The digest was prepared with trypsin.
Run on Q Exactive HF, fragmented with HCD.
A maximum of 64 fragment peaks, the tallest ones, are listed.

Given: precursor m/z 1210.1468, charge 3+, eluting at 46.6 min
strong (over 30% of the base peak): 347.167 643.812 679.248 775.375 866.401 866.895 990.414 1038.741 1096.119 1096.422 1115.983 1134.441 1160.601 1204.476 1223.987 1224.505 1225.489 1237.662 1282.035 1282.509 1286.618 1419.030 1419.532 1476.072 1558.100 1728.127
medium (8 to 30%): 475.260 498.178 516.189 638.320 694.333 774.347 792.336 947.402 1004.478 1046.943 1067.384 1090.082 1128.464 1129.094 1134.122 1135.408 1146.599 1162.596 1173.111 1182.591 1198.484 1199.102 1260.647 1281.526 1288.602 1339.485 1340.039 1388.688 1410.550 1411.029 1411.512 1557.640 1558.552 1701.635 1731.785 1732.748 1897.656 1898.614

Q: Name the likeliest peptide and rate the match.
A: LDDGDYLC(cam)DDGC(cam)HNSC(cam)PSC(cam)TPGQTQHYKGDR (confidence 99%)

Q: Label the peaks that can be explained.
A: 347.167 is y3, 475.260 is y4, 638.320 is y5, 775.375 is y6, 1004.478 is y8, 1286.618 is y11, 643.812 is y11^2+, 694.333 is y12^2+, 774.347 is y13^2+, 1731.785 is y15, 866.401 is y15^2+, 1046.943 is y18^2+, 1223.987 is y21^2+, 1281.526 is y22^2+, 1419.030 is y24^2+, 516.189 is b5, 679.248 is b6, 792.336 is b7, 1067.384 is b9, 1897.656 is b16, 1410.550 is y24-NH3^2+, 498.178 is b5-H2O, 1204.476 is prec-NH3^3+, 1282.035 is y22^2+ 13C, 1419.532 is y24^2+ 13C

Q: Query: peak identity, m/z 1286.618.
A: It is y11 at m/z 1286.618: the last 11 residues (PGQTQHYKGDR), charge 1+.